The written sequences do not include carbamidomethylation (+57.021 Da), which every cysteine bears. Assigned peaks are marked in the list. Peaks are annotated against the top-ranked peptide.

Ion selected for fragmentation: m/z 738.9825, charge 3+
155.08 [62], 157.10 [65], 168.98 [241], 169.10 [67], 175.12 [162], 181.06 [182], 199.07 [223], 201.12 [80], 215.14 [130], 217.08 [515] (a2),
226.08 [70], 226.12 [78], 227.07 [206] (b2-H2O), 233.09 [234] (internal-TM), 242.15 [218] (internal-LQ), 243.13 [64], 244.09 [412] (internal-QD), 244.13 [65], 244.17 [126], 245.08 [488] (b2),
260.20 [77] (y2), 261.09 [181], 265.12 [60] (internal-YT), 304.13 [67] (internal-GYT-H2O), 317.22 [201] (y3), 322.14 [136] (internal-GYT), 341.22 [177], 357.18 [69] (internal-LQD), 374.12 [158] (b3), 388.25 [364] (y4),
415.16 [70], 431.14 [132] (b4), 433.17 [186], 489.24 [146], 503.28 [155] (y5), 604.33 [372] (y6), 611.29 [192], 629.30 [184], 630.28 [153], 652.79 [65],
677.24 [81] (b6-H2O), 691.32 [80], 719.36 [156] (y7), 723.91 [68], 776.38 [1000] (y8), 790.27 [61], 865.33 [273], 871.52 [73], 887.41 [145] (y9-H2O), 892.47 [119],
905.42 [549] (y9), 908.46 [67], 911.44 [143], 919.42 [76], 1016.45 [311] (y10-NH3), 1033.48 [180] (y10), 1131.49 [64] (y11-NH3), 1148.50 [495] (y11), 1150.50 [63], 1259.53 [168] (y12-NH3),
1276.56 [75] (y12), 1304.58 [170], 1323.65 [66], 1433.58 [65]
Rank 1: DQ(deam)EGYTMLQDQEGDTDAGLK
Match confidence: medium
Close rivals: -

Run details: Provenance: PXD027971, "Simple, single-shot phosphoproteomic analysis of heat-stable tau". Species listed for the study: Macaca mulatta and Rattus norvegicus. Sample details: material: dorsolateral prefrontal cortex; time: 15.5 years of age; age group: young; extract: heat-stable fraction, total lysate (unenriched). The protease used was trypsin. Run on Q Exactive.